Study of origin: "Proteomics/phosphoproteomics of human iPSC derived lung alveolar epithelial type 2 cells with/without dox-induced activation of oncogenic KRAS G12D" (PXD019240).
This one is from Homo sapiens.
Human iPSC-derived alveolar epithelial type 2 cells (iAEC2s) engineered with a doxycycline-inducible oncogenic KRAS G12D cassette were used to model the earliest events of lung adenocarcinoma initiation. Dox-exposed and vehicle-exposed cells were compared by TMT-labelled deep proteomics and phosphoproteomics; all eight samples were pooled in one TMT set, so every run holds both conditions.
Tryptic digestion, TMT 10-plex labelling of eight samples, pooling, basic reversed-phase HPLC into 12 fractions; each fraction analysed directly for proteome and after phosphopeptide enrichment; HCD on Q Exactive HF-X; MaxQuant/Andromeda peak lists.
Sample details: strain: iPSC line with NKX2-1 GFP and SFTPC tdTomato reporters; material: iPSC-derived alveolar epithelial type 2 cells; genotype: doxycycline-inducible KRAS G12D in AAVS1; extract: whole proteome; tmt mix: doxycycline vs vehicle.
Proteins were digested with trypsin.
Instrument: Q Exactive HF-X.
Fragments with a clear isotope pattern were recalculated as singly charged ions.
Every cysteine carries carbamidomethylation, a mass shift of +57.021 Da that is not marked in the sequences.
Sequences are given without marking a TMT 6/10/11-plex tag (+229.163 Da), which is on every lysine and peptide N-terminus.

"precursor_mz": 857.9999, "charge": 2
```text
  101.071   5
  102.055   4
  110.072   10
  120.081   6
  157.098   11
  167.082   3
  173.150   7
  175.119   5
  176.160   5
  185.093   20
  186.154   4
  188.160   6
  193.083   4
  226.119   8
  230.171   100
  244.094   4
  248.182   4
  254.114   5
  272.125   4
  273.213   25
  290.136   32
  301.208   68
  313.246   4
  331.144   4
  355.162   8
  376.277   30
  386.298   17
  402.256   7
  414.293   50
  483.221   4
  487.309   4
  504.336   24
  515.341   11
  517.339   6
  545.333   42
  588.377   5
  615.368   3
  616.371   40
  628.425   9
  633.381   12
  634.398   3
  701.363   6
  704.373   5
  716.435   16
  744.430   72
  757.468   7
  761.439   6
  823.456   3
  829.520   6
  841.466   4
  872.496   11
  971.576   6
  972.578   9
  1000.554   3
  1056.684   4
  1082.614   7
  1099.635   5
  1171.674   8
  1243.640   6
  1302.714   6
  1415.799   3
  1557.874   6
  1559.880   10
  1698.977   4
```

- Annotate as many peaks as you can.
  101.071: Imm-Q
102.055: Imm-E
226.119: int. PQ
230.171: whole tag
273.213: a1
301.208: b1
331.144: int. MAQ
355.162: int. PQE
376.277: y1
386.298: a2
414.293: b2
483.221: int. PQEQ
487.309: y2-NH3
504.336: y2
517.339: a3
545.333: b3
588.377: a4
615.368: y3-H2O
616.371: b4
633.381: y3
716.435: a5
744.430: b5
761.439: y4
841.466: y5-NH3
971.576: y6
1099.635: y7

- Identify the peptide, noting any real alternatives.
  AIMAQLPQEQK (secure)